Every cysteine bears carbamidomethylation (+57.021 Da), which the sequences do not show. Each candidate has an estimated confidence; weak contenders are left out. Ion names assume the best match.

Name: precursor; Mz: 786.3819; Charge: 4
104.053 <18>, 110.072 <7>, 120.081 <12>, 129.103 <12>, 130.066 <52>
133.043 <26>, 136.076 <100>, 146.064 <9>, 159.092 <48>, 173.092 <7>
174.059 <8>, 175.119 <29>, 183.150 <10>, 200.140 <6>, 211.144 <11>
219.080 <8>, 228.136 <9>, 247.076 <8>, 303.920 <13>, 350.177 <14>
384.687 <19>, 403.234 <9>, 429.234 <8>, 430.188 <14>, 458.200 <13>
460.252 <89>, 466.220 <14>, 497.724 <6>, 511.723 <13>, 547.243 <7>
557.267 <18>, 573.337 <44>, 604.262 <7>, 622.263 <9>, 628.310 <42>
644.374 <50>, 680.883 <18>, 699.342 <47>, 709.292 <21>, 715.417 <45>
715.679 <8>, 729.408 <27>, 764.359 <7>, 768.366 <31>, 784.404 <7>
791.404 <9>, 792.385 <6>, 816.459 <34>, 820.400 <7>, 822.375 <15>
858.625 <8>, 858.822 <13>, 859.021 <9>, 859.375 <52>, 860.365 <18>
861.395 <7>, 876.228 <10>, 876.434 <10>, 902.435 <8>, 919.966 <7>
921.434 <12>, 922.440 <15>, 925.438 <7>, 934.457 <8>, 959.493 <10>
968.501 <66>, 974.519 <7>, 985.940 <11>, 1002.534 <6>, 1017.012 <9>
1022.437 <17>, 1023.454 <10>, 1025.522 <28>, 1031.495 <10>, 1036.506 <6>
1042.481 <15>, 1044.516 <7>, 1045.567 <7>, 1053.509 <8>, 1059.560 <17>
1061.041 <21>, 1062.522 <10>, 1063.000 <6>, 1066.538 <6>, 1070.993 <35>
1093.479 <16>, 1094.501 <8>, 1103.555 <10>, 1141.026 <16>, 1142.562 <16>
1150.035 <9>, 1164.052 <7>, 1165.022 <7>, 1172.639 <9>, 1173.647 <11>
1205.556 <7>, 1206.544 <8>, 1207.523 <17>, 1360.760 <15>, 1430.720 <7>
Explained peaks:
mz,ion
175.12,y1
403.23,y3
460.25,y4
573.34,y5
644.37,y6
715.42,y7
816.46,y8
1002.53,y9
1059.56,y10
1172.64,y11
1430.72,y13
784.40,y14(2+)
919.97,y17(2+)
968.50,y18(2+)
1025.52,y19(2+)
1061.04,y20(2+)
458.20,b4
557.27,b5
628.31,b6
699.34,b7
350.18,b7(2+)
859.38,b8
430.19,b8(2+)
1022.44,b9
511.72,b9(2+)
1093.48,b10
547.24,b10(2+)
1207.52,b11
604.26,b11(2+)
985.94,b18(2+)
1042.48,b19(2+)
1070.99,b20(2+)
959.49,y18-H2O(2+)
1017.01,y19-NH3(2+)
1205.56,b22-H2O(2+)
173.09,int. TA
110.07,H immonium
133.04,C(cam) immonium
136.08,Y immonium
159.09,W immonium
1173.65,y11 13C
Top hit: REGDVAACYANPSLAHEELGWTAALGLDR
Match probability: 99%
Mods: only the fixed ones
Explained intensity: 60%
Cleavages seen: 21 of 28
Order not shown by the fragments: R1-D4, S13-A15, L27-D28

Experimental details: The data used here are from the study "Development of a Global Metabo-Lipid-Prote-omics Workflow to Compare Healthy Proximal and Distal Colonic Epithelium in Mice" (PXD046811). Sampled organism(s): Mus musculus. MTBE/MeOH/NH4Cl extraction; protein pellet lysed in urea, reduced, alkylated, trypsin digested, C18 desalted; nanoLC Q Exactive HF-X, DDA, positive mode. Sample conditions: genotype: wild type; health: healthy. The digest was prepared with trypsin. Spectra were acquired by HCD fragmentation; the instrument was Q Exactive HF-X.